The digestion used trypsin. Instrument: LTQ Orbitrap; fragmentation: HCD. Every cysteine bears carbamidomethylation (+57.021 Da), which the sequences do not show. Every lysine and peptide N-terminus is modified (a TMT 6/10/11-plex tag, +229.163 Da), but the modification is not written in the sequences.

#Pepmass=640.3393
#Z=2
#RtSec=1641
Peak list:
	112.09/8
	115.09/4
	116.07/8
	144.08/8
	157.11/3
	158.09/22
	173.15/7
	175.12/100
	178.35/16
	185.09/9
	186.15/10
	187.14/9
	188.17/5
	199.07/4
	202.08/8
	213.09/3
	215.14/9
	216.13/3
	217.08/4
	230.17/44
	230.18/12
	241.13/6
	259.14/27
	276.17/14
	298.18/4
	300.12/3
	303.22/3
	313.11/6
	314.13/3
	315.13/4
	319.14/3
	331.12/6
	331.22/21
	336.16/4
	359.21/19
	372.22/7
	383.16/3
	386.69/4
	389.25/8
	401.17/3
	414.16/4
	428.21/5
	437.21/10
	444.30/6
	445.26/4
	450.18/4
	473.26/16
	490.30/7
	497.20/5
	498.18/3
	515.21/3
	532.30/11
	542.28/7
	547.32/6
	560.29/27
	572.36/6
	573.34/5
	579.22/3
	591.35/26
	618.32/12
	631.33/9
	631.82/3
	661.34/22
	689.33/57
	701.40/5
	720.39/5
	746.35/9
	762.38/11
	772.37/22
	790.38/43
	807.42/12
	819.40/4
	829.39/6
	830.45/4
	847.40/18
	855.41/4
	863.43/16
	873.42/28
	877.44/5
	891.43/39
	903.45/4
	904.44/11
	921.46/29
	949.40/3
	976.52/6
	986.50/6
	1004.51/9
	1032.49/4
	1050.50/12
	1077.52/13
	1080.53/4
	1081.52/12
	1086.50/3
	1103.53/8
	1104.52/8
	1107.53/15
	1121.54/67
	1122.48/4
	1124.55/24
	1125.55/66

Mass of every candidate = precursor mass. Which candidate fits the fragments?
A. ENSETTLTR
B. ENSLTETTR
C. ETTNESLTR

Which one? A, ENSETTLTR. Number of matched b and y ions: 15 for A, 10 for B and 7 for C.

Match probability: 99%
Peaks accounted for:
112.09: imm R-NH3
157.11: y1-H2O
158.09: y1-NH3
175.12: y1
187.14: internal TL-CO
199.07: internal SE-H2O
202.08: internal NS
215.14: internal TL
217.08: internal SE
230.17: tag ion
259.14: y2-NH3
276.17: y2
313.11: internal NSE-H2O
331.12: internal NSE
331.22: a1
359.21: b1
372.22: y3-NH3
389.25: y3
445.26: a2
473.26: b2
490.30: y4
532.30: a3
542.28: b3-H2O
560.29: b3
573.34: y5-H2O
591.35: y5
631.33: p-H2O++
631.82: p-NH3++
661.34: a4
689.33: b4
720.39: y6
762.38: a5
772.37: b5-H2O
790.38: b5
807.42: y7
863.43: a6
873.42: b6-H2O
891.43: b6
903.45: y8-H2O
904.44: y8-NH3
921.46: y8
976.52: a7
986.50: b7-H2O
1004.51: b7
Apparently also in the isolation window: TLQEECDR, 2+, precursor 640.31. Ions: b2 444.30, y3 450.18, b3 572.36, y4 579.22, b4 701.40, b5 830.45, y7 949.40